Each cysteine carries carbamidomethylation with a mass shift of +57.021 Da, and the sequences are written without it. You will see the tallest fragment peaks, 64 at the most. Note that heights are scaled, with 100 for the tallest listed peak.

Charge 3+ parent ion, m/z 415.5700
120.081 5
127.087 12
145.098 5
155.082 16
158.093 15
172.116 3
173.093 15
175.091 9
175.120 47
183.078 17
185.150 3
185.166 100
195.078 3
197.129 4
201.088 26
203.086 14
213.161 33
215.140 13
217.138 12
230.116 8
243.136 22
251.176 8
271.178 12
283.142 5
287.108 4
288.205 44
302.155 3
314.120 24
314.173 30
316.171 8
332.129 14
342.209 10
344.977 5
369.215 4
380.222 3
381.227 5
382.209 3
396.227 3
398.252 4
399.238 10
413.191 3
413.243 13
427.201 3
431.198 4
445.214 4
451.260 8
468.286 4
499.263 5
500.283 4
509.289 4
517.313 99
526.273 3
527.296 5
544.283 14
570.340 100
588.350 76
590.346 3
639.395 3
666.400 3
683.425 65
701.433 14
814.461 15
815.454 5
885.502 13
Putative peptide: VLQ(+0.98)AMLATQLR
Conf.: good, 90%
Molecular formula: C54H97N15O16S
Source protein: Glypican-1 (GPC1, P35052)
Position in protein: 95-105
Residues the ladder does not order: V1-L2, Q3-A4, T8-Q9
Annotation:
m/z 145.098: int. AT-CO
m/z 155.082: int. AT-H2O
m/z 158.093: y1-NH3
m/z 173.093: int. AT
m/z 175.091: int. AM-CO
m/z 175.120: y1
m/z 185.166: a2
m/z 201.088: int. Q(+0.98)A
m/z 203.086: int. AM
m/z 213.161: b2
m/z 215.140: int. LQ(+0.98)-CO
m/z 230.116: int. TQ
m/z 243.136: int. LQ(+0.98)
m/z 271.178: y2-NH3
m/z 288.205: y2
m/z 314.173: int. LQ(+0.98)A
m/z 316.171: int. AML
m/z 332.129: int. Q(+0.98)AM
m/z 398.252: y3-H2O
m/z 399.238: y3-NH3
m/z 413.243: b4
m/z 445.214: int. LQ(+0.98)AM
m/z 500.283: y4-NH3
m/z 517.313: y4
m/z 526.273: b5-H2O
m/z 544.283: b5
m/z 570.340: y5-H2O
m/z 588.350: y5
m/z 683.425: y6-H2O
m/z 701.433: y6
m/z 814.461: y7-H2O
m/z 815.454: y7-NH3
m/z 885.502: y8-H2O

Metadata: Organism(s): Homo sapiens. Digestion protease: trypsin. MS2 fragmentation method: HCD.